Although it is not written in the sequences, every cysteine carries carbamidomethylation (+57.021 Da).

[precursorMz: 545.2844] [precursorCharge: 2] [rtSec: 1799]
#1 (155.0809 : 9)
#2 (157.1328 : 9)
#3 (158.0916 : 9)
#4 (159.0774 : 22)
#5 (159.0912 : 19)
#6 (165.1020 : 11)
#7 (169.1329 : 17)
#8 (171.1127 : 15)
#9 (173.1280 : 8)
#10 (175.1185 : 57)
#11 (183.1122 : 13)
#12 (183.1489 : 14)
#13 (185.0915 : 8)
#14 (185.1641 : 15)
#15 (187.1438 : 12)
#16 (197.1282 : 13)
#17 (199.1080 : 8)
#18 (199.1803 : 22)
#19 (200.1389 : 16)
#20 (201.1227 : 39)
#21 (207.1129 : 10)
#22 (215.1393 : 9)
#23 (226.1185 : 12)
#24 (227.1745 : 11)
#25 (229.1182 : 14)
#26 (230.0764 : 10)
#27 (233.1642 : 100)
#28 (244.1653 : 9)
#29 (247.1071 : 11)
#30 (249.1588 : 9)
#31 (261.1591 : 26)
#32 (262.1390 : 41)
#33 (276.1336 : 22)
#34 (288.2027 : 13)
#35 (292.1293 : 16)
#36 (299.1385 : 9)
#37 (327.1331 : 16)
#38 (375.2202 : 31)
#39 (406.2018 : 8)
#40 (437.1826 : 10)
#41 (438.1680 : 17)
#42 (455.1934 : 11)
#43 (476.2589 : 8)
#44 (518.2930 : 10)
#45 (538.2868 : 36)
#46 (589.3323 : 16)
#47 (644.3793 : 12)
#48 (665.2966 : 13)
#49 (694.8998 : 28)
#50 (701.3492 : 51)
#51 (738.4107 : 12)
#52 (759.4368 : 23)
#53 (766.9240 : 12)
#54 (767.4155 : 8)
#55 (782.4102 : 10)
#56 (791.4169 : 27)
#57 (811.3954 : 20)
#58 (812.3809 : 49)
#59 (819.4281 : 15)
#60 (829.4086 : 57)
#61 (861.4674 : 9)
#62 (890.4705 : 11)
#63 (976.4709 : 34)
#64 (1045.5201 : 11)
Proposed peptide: LFQYYLDK
Confidence in the match: 99%
Calculated mass: 1088.5542 Da; Mass error: -0.0 ppm; Explained intensity: 38%; Bonds covered: 6 of 7; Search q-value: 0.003
Fragment assignments:
262.14: y_2
375.22: y_3
538.29: y_4
701.35: y_5
829.41: y_6
976.47: y_7
261.16: b_2
812.38: y_6-NH3
406.20: y_6-H2O^2
811.40: b_6-NH3
233.16: a_2
455.19: int QYY

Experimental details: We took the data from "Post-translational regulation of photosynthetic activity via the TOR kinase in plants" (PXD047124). Derived from Nicotiana benthamiana. Recorded for this sample: material: leaf; treatment: biotin labelling; time: 30 min; extract: streptavidin enrichment of biotinylated proteins. Enzymatic digestion was performed using trypsin. Which instrument and fragmentation? Q Exactive and HCD.